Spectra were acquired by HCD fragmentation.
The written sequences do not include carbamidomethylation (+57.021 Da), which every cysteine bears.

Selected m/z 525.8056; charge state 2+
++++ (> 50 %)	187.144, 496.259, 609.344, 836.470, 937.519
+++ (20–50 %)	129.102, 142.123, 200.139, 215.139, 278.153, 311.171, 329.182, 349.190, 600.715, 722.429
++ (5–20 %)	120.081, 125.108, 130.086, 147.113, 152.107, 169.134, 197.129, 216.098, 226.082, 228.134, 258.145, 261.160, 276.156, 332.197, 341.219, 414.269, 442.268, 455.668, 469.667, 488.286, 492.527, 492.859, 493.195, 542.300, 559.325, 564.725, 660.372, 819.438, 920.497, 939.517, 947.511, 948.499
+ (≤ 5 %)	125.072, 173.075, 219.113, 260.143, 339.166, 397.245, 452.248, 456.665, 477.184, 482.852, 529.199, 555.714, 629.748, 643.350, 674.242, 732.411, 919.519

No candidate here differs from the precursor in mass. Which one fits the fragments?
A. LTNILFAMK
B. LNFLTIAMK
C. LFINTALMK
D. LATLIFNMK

A.

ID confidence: 99%
Assigned peaks: 120.081 (immonium F); 129.102 (y1-H2O); 130.086 (y1-NH3); 147.113 (y1); 187.144 (a2); 197.129 (b2-H2O); 200.139 (internal-NI-CO); 215.139 (b2); 216.098 (internal-TN); 219.113 (internal-FA); 228.134 (internal-NI); 260.143 (y2-H2O); 261.160 (internal-LF); 278.153 (y2); 311.171 (b3-H2O); 329.182 (b3); 332.197 (internal-LFA); 341.219 (internal-NIL); 349.190 (y3); 414.269 (a4); 442.268 (b4); 488.286 (internal-NILF); 496.259 (y4); 609.344 (y5); 722.429 (y6); 819.438 (y7-NH3); 836.470 (y7); 920.497 (y8-NH3); 937.519 (y8)